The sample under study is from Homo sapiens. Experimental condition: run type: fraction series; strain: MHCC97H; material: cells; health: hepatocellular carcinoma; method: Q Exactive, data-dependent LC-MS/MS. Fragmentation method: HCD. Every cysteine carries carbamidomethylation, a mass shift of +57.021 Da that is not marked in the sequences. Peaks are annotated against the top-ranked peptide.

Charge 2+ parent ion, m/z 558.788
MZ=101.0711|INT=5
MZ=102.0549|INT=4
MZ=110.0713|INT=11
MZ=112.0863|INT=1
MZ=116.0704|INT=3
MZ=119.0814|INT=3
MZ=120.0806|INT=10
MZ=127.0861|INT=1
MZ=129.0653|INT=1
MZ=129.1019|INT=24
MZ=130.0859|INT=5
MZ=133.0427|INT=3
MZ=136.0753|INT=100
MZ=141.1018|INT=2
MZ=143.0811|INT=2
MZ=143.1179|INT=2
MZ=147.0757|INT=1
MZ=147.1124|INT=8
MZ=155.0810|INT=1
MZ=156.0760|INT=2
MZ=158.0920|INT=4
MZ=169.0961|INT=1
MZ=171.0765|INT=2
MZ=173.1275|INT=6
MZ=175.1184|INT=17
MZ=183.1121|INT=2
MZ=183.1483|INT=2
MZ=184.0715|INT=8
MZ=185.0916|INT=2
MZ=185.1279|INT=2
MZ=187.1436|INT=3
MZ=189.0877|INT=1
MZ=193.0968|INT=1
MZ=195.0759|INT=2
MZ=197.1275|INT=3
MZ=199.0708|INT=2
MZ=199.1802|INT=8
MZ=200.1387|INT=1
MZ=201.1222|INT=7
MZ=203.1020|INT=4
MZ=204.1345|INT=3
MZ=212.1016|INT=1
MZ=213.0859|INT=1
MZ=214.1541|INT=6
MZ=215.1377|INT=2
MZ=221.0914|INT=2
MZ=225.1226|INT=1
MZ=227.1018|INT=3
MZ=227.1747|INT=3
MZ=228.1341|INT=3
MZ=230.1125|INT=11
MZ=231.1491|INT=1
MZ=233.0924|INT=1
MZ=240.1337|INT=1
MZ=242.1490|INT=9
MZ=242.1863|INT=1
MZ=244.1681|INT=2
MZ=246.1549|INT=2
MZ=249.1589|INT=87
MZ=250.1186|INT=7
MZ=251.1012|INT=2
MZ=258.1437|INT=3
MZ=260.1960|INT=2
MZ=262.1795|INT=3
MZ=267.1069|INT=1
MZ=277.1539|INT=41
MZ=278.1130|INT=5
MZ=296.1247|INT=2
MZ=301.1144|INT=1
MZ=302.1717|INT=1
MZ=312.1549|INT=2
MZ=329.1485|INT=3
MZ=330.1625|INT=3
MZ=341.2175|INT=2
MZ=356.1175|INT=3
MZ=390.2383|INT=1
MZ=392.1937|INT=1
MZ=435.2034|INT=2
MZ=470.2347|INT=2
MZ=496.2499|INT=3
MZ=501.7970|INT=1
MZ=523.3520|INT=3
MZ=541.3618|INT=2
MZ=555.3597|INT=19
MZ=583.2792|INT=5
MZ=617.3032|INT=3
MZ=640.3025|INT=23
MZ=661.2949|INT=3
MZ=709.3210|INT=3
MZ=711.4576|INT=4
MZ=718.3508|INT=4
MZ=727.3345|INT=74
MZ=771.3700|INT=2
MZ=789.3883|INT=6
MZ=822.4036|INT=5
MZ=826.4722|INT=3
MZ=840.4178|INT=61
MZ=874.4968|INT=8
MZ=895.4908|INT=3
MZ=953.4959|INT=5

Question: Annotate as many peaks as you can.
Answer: immonium R-17 112.0863; immonium Y 136.0753; y1-17 158.0920; internal IS-28 173.1275; y1 175.1184; internal IS-18 183.1121; internal LI-28 199.1802; internal IS 201.1222; internal LI 227.1747; internal SY-18 233.0924; internal ISG-18 240.1337; y2 246.1549; a2 249.1589; internal SY 251.1012; internal ISG 258.1437; b2 277.1539; b3 390.2383; y3-17 392.1937; y4 496.2499; y5 583.2792; y6 640.3025; y7-18 709.3210; y7 727.3345; y8-18 822.4036; y8 840.4178; y9 953.4959

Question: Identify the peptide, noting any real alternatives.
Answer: YLISGSSYAR [high]

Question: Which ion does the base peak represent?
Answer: It is immonium Y at m/z 136.0753: the immonium ion of tyrosine.

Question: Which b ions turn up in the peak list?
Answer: b2 and b3.

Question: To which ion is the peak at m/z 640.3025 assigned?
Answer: The peak at m/z 640.3025 belongs to y6, i.e. the last 6 residues (GSSYAR), charge 1+.